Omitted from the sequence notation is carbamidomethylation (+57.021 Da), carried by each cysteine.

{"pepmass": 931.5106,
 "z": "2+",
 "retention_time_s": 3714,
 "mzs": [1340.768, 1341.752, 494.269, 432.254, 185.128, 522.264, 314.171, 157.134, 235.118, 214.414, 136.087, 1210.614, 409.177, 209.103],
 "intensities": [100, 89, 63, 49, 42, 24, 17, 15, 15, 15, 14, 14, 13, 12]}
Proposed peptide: ALEAHPSLVIVAGGDGTVR
Probability: 0.60
Peak annotations:
a_2	157.13
b_2	185.13
int AH	209.10
int HP	235.12
b_3	314.17
y_4	432.25
a_5	494.27
b_5	522.26
y_14	1340.77

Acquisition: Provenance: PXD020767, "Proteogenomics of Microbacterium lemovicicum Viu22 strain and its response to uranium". Sampled organism(s): Microbacterium sp. LEw-1055. Shotgun proteomics of the bacterium Microbacterium lemovicicum Viu22 exposed to 10 µM uranyl nitrate versus an untreated control, sampled at 30 min, 4 h and 24 h. Proteins were identified against a database derived from the strain's complete genome. Experimental condition: strain: Viu22. Enzymatic digestion was performed using trypsin. The mass spectrometer used for acquisition was Q Exactive HF.